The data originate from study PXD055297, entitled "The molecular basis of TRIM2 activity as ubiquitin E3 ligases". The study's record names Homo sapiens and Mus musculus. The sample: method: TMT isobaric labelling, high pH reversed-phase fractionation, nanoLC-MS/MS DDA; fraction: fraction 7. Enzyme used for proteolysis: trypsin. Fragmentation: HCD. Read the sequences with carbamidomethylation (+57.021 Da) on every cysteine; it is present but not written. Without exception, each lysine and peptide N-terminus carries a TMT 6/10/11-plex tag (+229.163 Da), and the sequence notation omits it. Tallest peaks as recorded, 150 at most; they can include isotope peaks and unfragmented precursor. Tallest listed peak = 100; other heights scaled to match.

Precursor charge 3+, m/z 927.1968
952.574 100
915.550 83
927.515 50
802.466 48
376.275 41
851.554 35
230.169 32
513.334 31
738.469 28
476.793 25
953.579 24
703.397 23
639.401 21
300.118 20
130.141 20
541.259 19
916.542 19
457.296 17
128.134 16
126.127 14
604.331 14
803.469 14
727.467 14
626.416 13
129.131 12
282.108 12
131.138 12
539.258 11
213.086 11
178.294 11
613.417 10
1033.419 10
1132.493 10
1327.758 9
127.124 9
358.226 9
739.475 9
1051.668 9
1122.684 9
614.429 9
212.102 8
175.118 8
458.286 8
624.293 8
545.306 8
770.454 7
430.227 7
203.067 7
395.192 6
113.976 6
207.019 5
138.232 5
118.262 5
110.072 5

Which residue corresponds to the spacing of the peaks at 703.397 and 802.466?
It works out to 99.069, which fits valine (V) (residue mass 99.068).

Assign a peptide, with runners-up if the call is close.
M[Oxidation]NLVVIPDSLQTTAVPQTLHK
Match confidence: high, 99%

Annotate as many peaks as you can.
y6+ at 952.574 | b6+ at 915.550 | b5+ at 802.466 | y1+ at 376.275 | b6-CH4SO+ at 851.554 | cleaved tag at 230.169 | y2+ at 513.334 | b5-CH4SO+ at 738.469 | y6++ at 476.793 | y6+ isotope at 953.579 | b4+ at 703.397 | b4-CH4SO+ at 639.401 | PDS internal at 300.118 | reporter at 130.141 | PDSLQ internal at 541.259 | reporter at 128.134 | reporter at 126.127 | b3+ at 604.331 | b5+ isotope at 803.469 | y4+ at 727.467 | y3+ at 626.416 | reporter at 129.131 | PDS-H2O internal at 282.108 | reporter at 131.138 | PD internal at 213.086 | b10+ at 1327.758 | reporter at 127.124 | b5-CH4SO+ isotope at 739.475 | y8+ at 1122.684 | SLQT internal at 430.227 | DS internal at 203.067 | immonium H at 110.072

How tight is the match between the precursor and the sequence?
The mass error is -1.2 ppm, as the calculated m/z is 927.1979.

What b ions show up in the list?
b3, b4, b5, b6 and b10.

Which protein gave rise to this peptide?
Immunoglobulin superfamily member 3 (Igsf3, Q6ZQA6, Mus musculus), residues 137 to 157.

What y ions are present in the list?
y1, y2, y3, y4, y6 and y8.